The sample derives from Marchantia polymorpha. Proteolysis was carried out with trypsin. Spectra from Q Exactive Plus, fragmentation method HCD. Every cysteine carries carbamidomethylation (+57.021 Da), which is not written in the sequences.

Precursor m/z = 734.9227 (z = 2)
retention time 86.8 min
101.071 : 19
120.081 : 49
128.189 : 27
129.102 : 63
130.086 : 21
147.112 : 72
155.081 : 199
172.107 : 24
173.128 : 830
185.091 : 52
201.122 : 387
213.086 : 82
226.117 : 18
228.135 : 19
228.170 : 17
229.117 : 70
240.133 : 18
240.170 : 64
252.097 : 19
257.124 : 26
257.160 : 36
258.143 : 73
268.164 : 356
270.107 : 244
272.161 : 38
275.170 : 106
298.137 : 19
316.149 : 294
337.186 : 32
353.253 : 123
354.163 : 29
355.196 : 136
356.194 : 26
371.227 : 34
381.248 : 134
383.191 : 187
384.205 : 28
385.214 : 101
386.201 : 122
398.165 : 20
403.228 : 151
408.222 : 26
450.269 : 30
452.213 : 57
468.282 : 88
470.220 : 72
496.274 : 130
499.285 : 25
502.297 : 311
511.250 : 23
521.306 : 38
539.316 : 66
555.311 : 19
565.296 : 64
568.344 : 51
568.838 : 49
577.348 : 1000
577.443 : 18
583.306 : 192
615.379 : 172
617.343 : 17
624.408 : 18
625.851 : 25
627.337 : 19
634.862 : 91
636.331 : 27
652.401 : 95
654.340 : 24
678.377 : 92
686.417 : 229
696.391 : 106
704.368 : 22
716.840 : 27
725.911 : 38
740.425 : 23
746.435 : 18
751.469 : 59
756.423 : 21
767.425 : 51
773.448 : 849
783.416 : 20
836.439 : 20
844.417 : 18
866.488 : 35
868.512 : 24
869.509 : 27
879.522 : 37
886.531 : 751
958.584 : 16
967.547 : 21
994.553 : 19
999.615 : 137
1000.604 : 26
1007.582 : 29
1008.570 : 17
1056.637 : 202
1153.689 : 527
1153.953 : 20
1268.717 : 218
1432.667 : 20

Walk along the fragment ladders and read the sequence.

At charge 2+, a precursor m/z of 734.9227 gives a neutral mass of 1467.831 Da.

y series | from C-terminus | start H2O + H+ (19.018):
y1 147.112: +128.094 = K
y2 275.170: +128.058 = Q
y3 403.228: +128.058 = Q
y4 502.297: +99.069 = V
y5 615.379: +113.082 = L/I
y6 686.417: +71.038 = A
y7 773.448: +87.031 = S
y8 886.531: +113.083 = L/I
y9 999.615: +113.084 = L/I
y10 1056.637: +57.022 = G
y11 1153.689: +97.052 = P
y12 1268.717: +115.028 = D
Delta (MH+ - last y): 200.12 = a gap that may be L/I + S, or T + V (this step gives no order)

The b series is read from the N-terminus and starts from a proton (1.007):
b2 201.122: +200.115 = a gap that may be L/I + S, or T + V (this step gives no order)
b3 316.149: +115.027 = D
b5 470.220: +154.071 = a gap that may be G + P (this step gives no order)
b6 583.306: +113.086 = L/I
b7 696.391: +113.085 = L/I
b8 783.416: +87.025 = S
b10 967.547: +184.131 = a gap that may be A + L/I (this step gives no order)

Putting the steps together: [200.115]DPGLLSALVQQK. This is not a full sequence. L = Leu or Ile.

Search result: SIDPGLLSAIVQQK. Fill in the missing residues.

SI accounts for the 200.115 gap (calc. 200.116).
Its calculated mass is 1467.830 Da, and the precursor gives 1467.831.

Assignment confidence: confident, 99%
Peaks accounted for: 577.348 -> y11++; 773.448 -> y7; 173.128 -> a2; 886.531 -> y8; 1153.689 -> y11; 201.122 -> b2; 268.164 -> internal-PGL; 502.297 -> y4; 316.149 -> b3; 270.107 -> internal-DPG; 686.417 -> y6; 1268.717 -> y12; 1056.637 -> y10; 155.081 -> internal-PG; 583.306 -> b6; 383.191 -> internal-IDPG; 615.379 -> y5; 403.228 -> y3; 999.615 -> y9; 381.248 -> internal-PGLL; 386.201 -> y3-NH3; 275.170 -> y2; 696.391 -> b7; 678.377 -> b7-H2O; 634.862 -> y12++; 468.282 -> internal-PGLLS; 213.086 -> internal-DP; 258.143 -> y2-NH3; 147.112 -> y1; 470.220 -> b5; 229.117 -> internal-ID; 539.316 -> internal-PGLLSA; 565.296 -> b6-H2O; 129.102 -> y1-H2O; 452.213 -> b5-H2O; 185.091 -> internal-DP-CO; 568.344 -> y11-H2O++; 568.838 -> y11-NH3++; 272.161 -> internal-LSA; 725.911 -> precursor-H2O++; 257.160 -> y2-H2O; 371.227 -> internal-GLLS; 869.509 -> y8-NH3; 257.124 -> internal-QQ; 356.194 -> internal-VQQ; 625.851 -> y12-H2O++; 130.086 -> y1-NH3; 967.547 -> b10; 756.423 -> y7-NH3; 783.416 -> b8; 228.135 -> internal-VQ; 101.071 -> Q immonium; 298.137 -> b3-H2O; 555.311 -> a6